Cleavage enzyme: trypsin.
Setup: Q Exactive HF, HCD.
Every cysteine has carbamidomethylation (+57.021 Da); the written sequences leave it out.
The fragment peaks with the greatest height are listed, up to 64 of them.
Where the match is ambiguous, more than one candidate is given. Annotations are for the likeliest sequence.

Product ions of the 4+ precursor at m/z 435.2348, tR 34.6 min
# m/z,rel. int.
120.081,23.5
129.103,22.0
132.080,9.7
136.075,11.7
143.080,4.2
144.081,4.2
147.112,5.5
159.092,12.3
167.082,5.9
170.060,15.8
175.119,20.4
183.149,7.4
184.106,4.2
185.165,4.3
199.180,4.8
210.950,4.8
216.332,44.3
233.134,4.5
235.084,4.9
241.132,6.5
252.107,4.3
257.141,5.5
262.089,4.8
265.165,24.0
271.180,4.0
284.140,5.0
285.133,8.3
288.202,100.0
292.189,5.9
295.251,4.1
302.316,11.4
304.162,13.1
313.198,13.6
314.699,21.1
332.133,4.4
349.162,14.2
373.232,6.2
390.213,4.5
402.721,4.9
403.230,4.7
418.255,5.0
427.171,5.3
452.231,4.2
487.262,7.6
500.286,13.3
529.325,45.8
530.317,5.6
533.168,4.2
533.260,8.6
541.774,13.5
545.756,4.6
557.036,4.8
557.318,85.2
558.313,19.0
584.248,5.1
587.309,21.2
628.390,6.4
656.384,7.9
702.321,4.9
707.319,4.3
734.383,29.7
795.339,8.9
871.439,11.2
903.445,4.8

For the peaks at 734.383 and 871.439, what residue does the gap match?
It works out to 137.056, which fits histidine (H) (residue mass 137.059).

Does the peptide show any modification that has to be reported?
No.

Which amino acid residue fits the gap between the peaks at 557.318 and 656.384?
The residue mass of valine (V) is 99.068, which matches the gap of 99.066.

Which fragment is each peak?
175.119,y1+
288.202,y2+
403.230,y3+
500.286,y4+
587.309,y5+
734.383,y6+
871.439,y7+
541.774,y9++
313.198,b3+
557.318,b5+
656.384,b6+
271.180,y2-NH3+
533.260,y9-NH3++
129.103,a2+
529.325,a5+
628.390,a6+
252.107,int. NH
257.141,int. HF-CO
285.133,int. HF
349.162,int. PNH
120.081,immonium F

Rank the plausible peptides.
GVRPFVPNHFSPDLR
How sure: firm, 99%

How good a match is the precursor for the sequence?
Error -0.6 ppm vs. calculated m/z 435.2350.

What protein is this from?
non-specific serine/threonine protein kinase (QR46_0876, A0A132NYC7), residues 236 to 250.